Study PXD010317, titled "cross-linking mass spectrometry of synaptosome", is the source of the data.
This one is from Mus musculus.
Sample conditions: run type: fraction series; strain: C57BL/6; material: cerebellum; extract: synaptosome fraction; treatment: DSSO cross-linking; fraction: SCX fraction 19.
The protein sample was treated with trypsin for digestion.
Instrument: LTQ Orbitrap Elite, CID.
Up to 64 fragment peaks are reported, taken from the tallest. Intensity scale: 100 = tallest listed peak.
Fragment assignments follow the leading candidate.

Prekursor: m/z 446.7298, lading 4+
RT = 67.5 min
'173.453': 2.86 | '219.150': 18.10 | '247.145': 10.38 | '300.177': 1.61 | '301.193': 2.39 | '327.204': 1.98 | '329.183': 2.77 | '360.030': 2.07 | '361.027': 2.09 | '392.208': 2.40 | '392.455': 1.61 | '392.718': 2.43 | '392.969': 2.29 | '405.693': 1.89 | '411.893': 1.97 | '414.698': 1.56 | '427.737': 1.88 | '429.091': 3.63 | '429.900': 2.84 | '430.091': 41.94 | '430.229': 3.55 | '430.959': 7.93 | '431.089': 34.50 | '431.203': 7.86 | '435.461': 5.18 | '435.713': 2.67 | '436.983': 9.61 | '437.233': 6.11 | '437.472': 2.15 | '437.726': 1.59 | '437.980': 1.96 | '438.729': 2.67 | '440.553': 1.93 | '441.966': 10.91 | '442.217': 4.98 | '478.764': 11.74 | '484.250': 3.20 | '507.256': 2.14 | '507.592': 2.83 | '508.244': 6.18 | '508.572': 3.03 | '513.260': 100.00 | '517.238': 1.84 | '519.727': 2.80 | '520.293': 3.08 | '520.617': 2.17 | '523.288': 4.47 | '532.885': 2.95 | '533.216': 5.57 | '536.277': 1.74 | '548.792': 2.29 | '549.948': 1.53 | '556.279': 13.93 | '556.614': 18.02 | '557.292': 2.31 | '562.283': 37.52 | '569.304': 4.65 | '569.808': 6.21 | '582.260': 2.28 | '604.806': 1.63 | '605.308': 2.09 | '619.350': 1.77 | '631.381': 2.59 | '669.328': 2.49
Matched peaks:
  301.193 y(5)++
  478.764 y(8)++ +PEE
  536.277 y(9)++ +D
  604.806 y(10)++ +H
  669.328 y(11)++ +E
  484.250 y(12)+++ +L
  513.260 y(13)+++ +S
  562.283 y(14)+++ +F
  247.145 b(2) +VF
  414.698 b(7)++
  405.693 b(7)-H2O++
  219.150 a(2)
  605.308 y(10)++ isotope
Proposed sequence: VFSLEHDPEEAQRVK, 0.99
Theoretical neutral mass: 1782.8901 Da; Error: +0.0 ppm; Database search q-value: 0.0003; Protein: PH domain leucine-rich repeat-containing protein phosphatase 2 (Phlpp2, Q8BXA7); Position in protein: 914-928; Residues whose order the peaks leave open: P8-E10, A11-K15